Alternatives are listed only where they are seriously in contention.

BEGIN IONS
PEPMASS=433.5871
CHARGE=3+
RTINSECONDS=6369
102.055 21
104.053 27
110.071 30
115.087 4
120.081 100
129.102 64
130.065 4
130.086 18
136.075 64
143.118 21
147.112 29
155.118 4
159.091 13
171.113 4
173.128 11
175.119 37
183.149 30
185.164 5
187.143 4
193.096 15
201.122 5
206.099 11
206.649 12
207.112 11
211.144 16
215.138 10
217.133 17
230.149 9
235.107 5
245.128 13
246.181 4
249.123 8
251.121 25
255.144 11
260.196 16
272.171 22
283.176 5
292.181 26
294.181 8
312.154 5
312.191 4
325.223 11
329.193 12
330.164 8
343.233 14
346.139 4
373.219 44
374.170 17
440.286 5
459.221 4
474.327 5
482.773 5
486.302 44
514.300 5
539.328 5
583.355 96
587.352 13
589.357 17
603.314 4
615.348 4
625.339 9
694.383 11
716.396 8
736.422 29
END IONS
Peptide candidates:
1. TKLPFEPITPR - 99%
Monoisotopic mass: 1297.7394 Da
Cleavages seen: 9 of 10
Labelled peaks: y(1) +R = 175.119, y(2) +P = 272.171, y(3) +T = 373.219, y(4) +I = 486.302, y(5) +P = 583.355, y(5)++ = 292.181, b(2) +TK = 230.149, b(3) +L = 343.233, b(4) +P = 440.286, b(5) +F = 587.352, b(5)++ = 294.181, b(6) +E = 716.396, y(2)-NH3 = 255.144, y(5)-H2O++ = 283.176, y(6)-H2O = 694.383, b(3)-H2O = 325.223, LP-CO internal = 183.149, IT-CO internal = 187.143, LP internal = 211.144, IT internal = 215.138, PF-CO internal = 217.133, PF internal = 245.128, PIT internal = 312.191, PFE internal = 374.170, imm. E = 102.055, imm. F = 120.081

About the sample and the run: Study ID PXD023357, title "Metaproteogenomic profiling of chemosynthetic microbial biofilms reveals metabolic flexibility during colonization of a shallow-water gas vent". The sample was digested using trypsin.